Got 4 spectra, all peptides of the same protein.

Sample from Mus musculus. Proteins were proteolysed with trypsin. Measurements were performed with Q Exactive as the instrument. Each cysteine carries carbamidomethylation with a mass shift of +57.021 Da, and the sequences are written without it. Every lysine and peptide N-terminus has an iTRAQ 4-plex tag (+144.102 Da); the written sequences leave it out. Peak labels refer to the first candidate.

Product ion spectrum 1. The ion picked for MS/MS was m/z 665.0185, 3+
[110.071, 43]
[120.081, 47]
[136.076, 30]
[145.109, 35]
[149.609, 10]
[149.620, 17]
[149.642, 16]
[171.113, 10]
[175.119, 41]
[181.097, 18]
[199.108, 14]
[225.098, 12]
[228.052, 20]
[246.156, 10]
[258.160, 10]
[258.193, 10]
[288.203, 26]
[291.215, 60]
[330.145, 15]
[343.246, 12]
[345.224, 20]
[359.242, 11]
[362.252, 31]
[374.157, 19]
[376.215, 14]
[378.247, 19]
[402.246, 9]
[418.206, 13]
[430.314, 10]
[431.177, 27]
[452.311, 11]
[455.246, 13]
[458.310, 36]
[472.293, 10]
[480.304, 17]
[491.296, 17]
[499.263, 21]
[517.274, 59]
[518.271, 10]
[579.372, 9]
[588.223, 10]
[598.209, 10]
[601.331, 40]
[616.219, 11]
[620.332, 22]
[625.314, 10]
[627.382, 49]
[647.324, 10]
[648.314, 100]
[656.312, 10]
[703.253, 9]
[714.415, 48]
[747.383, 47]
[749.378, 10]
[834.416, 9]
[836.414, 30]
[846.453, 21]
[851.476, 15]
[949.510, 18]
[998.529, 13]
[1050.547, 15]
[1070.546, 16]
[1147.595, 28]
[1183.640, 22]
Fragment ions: b5+ at 648.314, y1+ at 291.215, b4+ at 517.274, b6+ at 747.383, intact tag at 145.109, y2+ at 362.252, y6+ at 836.414, y9+ at 1147.595, y4+ at 620.332, b4-H2O+ at 499.263, b7+ at 846.453, y2-NH3+ at 345.224, y3+ at 491.296, y8+ at 1050.547, b3+ at 418.206, y5+ at 749.378
Possible peptides:
1. GESVMVVPTLSEEEAK | secure

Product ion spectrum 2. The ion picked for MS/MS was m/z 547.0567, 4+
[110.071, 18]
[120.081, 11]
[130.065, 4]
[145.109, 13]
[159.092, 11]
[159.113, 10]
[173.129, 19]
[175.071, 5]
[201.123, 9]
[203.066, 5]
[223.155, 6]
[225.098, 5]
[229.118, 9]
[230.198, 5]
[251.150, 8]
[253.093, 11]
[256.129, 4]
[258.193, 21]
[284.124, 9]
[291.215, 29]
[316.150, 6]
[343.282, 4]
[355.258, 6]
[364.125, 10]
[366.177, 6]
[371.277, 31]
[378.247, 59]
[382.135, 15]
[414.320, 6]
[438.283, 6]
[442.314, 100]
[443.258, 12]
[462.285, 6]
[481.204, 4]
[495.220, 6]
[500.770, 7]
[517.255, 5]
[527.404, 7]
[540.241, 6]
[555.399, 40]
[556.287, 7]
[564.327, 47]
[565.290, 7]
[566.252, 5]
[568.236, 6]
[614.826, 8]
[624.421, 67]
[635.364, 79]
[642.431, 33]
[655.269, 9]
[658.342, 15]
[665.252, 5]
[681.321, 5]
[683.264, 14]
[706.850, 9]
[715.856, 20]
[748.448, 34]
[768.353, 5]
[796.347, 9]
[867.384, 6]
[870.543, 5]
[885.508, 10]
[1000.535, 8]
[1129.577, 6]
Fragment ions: b3+ at 442.314, y4+ at 635.364, b5-H2O+ at 624.421, y2+ at 378.247, y3+ at 564.327, b4+ at 555.399, y5+ at 748.448, b5+ at 642.431, b2+ at 371.277, y1+ at 291.215, b1+ at 258.193, y11++ at 715.856, internal LS-CO at 173.129, immonium H at 110.071, y10++ at 658.342, internal EDH at 382.135, intact tag at 145.109, y6++ at 443.258, immonium W at 159.092, internal DH at 253.093, y6+ at 885.508, internal EDH-H2O at 364.125, y11-H2O++ at 706.850, internal ID at 229.118, internal LS at 201.123, internal HL at 251.150, y9++ at 614.826, y7+ at 1000.535, y8++ at 565.290, a4+ at 527.404, y8-H2O++ at 556.287, y7++ at 500.770, internal DHL at 366.177, internal EDHL at 495.220, y8+ at 1129.577, internal SID at 316.150, a3+ at 414.320, internal HL-CO at 223.155, internal DS at 203.066, a1+ at 230.198, internal DS-CO at 175.071, internal DH-CO at 225.098, b7+ at 870.543, internal VEDH at 481.204, a2+ at 343.282
Possible peptides:
1. LIALSIDSVEDHLAWSK | secure

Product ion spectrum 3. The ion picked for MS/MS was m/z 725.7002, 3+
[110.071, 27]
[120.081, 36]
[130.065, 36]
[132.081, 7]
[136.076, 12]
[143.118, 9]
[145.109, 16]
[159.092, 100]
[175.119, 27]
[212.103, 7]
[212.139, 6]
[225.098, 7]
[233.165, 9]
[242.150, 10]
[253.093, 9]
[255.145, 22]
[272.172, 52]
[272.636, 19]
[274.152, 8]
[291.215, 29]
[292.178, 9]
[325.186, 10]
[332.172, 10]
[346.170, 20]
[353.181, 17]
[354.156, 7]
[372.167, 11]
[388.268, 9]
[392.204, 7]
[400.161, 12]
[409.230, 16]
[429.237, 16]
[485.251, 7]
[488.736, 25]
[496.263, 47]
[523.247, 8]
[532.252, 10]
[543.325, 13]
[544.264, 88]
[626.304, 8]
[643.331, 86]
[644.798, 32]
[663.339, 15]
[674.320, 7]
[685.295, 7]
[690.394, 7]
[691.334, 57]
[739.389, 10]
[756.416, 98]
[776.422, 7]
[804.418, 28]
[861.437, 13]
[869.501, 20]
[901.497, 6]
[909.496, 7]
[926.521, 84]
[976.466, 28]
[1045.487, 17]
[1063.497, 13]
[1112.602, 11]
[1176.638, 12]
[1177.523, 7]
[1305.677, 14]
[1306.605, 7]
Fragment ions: immonium W at 159.092, y6+ at 756.416, b3+ at 544.264, y5+ at 643.331, y8+ at 926.521, b4+ at 691.334, y2+ at 272.172, y4+ at 496.263, immonium F at 120.081, b10-H2O++ at 644.798, b5+ at 804.418, b7+ at 976.466, immonium H at 110.071, y1+ at 175.119, b7++ at 488.736, y2-NH3+ at 255.145, y7+ at 869.501, b4++ at 346.170, b3++ at 272.636, b8-H2O+ at 1045.487, y3+ at 409.230, intact tag at 145.109, b2+ at 429.237, a4+ at 663.339, b8+ at 1063.497, b6+ at 861.437, internal HDF at 400.161, y9+ at 1112.602, internal FSH at 372.167, b8++ at 532.252, y6-NH3+ at 739.389, b1+ at 292.178, internal HD at 253.093, b8-H2O++ at 523.247, y5-NH3+ at 626.304, y3-NH3+ at 392.204, b10+ at 1306.605, internal FSH-H2O at 354.156, internal LFSH at 485.251, a5+ at 776.422, internal SH at 225.098, y8-NH3+ at 909.496
Possible peptides:
1. FHDFLGDSWGILFSHPR | secure

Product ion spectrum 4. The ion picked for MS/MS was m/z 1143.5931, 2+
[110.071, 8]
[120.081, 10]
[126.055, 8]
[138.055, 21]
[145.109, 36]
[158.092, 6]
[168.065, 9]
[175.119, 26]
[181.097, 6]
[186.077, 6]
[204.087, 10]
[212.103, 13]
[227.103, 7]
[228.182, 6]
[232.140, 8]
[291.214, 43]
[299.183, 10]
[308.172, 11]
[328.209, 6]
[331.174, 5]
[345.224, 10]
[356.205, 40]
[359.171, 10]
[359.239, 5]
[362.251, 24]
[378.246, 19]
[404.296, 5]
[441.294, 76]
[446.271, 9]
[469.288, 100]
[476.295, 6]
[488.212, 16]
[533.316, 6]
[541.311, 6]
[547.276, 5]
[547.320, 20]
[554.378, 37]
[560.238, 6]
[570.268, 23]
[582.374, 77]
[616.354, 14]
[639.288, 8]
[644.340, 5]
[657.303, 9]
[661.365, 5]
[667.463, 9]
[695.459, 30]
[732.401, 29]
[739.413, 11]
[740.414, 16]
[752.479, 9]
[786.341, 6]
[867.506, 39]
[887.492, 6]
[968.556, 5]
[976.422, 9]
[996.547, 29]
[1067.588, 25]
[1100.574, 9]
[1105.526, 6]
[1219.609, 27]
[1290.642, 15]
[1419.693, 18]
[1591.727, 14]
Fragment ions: b4+ at 469.288, b5+ at 582.374, a4+ at 441.294, b3+ at 356.205, b8+ at 867.506, a5+ at 554.378, intact tag at 145.109, b6+ at 695.459, b9+ at 996.547, y7+ at 732.401, y11+ at 1219.609, y1+ at 175.119, b10+ at 1067.588, y5+ at 547.320, y13+ at 1419.693, internal PNFE at 488.212, y12+ at 1290.642, y15+ at 1591.727, internal PN at 212.103, immonium F at 120.081, internal PNF at 359.171, y3+ at 345.224, b2+ at 299.183, b7+ at 752.479, y4+ at 446.271, a6+ at 667.463, y2+ at 232.140, y1-NH3+ at 158.092, y10-NH3+ at 1105.526, a3+ at 328.209, y6-NH3+ at 644.340, a9+ at 968.556, y6+ at 661.365
Possible peptides:
1. PGGLLLGDEAPNFEANTTIGR | secure

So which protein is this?
Peroxiredoxin-6 (Prdx6, O08709).

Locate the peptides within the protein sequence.
PGGLLLGDEAPNFEANTTIGR (2-22), FHDFLGDSWGILFSHPR (25-41), LIALSIDSVEDHLAWSK (68-84), GESVMVVPTLSEEEAK (184-199).

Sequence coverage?
Sequence coverage: 71/224 residues, 32%.